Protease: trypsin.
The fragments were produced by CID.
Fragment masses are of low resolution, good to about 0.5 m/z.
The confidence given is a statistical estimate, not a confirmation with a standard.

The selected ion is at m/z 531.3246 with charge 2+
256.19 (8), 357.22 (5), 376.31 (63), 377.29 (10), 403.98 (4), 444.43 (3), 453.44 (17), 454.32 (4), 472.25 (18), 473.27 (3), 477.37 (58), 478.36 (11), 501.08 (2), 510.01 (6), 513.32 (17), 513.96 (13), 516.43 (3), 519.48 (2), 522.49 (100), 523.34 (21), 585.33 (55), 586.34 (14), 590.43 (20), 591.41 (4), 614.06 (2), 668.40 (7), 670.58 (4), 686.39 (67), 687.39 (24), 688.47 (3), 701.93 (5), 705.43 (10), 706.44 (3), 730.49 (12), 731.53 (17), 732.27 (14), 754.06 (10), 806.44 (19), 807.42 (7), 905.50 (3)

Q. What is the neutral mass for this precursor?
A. The expression (m/z − 1.00728) × 2 evaluates to 1060.635 Da.

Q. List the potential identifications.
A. GVLSDLTK[+229.1629]
Assignment confidence: 99%

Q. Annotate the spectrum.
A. {"357.22": "b4", "376.31": "y1", "377.29": "y1 isotope", "453.44": "y6(2+)", "472.25": "b5", "473.27": "b5 isotope", "477.37": "y2", "478.36": "y2 isotope", "522.49": "precursor-18(2+)", "585.33": "b6", "586.34": "b6 isotope", "590.43": "y3", "591.41": "y3 isotope", "668.40": "b7-18", "686.39": "b7", "705.43": "y4", "706.44": "y4 isotope", "905.50": "y6"}

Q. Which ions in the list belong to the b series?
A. b4, b5, b6 and b7.

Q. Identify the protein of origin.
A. Tetraspanin-14 (TSPAN14, Q8NG11), residues 45 to 52.

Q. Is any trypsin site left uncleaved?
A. Zero.